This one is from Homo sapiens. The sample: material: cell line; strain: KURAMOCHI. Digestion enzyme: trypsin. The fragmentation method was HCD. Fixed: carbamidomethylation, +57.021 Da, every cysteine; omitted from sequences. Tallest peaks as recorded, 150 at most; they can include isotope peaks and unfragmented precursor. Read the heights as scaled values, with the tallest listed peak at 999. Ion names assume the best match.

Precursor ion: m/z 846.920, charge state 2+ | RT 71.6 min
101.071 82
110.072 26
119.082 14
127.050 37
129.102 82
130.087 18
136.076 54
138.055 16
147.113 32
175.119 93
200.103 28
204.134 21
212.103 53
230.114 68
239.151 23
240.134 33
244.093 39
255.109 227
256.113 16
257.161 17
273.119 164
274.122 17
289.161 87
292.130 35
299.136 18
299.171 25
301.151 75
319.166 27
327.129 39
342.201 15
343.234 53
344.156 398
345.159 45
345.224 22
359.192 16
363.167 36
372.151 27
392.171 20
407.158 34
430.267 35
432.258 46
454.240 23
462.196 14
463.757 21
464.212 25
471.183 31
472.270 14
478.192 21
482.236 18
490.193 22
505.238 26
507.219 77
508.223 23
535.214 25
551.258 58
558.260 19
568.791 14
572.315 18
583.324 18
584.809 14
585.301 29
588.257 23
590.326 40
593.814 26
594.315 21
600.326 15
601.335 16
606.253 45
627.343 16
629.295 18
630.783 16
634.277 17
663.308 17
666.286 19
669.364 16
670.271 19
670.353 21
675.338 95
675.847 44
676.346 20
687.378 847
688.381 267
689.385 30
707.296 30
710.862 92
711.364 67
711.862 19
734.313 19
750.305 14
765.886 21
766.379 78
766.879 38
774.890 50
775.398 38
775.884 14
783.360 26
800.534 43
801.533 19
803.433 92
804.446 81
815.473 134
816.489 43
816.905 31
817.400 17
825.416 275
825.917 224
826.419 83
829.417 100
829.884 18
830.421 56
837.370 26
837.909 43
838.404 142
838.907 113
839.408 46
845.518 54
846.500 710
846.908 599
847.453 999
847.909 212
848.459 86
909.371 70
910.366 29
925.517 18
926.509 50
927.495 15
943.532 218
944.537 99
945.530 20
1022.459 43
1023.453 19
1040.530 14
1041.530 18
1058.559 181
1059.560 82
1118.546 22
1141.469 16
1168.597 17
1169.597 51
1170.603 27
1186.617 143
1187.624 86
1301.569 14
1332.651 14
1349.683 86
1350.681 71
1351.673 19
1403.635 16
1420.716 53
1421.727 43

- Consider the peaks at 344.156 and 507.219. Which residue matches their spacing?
  Delta = 163.063; match: tyrosine (Y) (residue mass 163.063).

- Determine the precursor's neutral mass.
  Neutral mass: 1691.825 Da; formula: (m/z − 1.00728) × 2.

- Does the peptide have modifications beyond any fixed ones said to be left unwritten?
  Yes, this peptide carries carbamylation on the N-terminus.

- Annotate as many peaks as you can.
  y(1) at 175.119 | y(3) at 345.224 | y(4) at 432.258 | y(6) at 590.326 | y(7) at 687.378 | y(8) at 815.473 | y(9) at 943.532 | y(9)^2+ at 472.270 | y(10) at 1058.559 | y(11) at 1186.617 | y(11)^2+ at 593.814 | y(12) at 1349.683 | y(12)^2+ at 675.338 | y(13) at 1420.716 | y(13)^2+ at 710.862 | y(14)^2+ at 774.890 | b(2) at 273.119 | b(3) at 344.156 | b(4) at 507.219 | b(6) at 750.305 | y(6)-18 at 572.315 | y(7)-18 at 669.364 | y(7)-17 at 670.353 | y(9)-18 at 925.517 | y(9)-17 at 926.509 | y(9)-17^2+ at 463.757 | y(10)-17 at 1041.530 | y(11)-18 at 1168.597 | y(11)-17 at 1169.597 | y(11)-18^2+ at 584.809 | y(11)-17^2+ at 585.301 | y(12)-17 at 1332.651 | y(14)-18^2+ at 765.886 | y(14)-17^2+ at 766.379 | b(2)-18 at 255.109 | b(3)-17 at 327.129 | b(4)-17 at 490.193 | prec-18^2+ at 837.909 | prec-17^2+ at 838.404 | int QA at 200.103 | int QD at 244.093 | int QK at 257.161 | int YQ at 292.130 | int TSGL at 359.192 | int QAY at 363.167 | int QDQ at 372.151 | int YQD at 407.158 | int AYQD at 478.192 | int YQDQ at 535.214 | Imm-Q at 101.071 | Imm-Y at 136.076 | b(2)-18 13C at 256.113 | b(2) 13C at 274.122 | b(3) 13C at 345.159 | b(4) 13C at 508.223 | y(11)^2+ 13C at 594.315 | y(7) 13C at 688.381 | y(7) 13C2 at 689.385 | y(13)^2+ 13C at 711.364 | y(13)^2+ 13C2 at 711.862 | y(14)-17^2+ 13C at 766.879 | y(14)^2+ 13C at 775.398 | prec-17^2+ 13C at 838.907 | prec-17^2+ 13C2 at 839.408 | y(9) 13C at 944.537 | y(10) 13C at 1059.560 | y(11)-17 13C at 1170.603 | y(11) 13C at 1187.624 | y(12) 13C at 1350.681 | y(12) 13C2 at 1351.673 | y(13) 13C at 1421.727

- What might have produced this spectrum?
  [Carbamyl]-TQAYQDQKPGTSGLR [confident]

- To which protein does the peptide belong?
  Phosphoglucomutase-1 (PGM1, P36871), residues 9 to 23.

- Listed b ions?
  b2, b3, b4 and b6.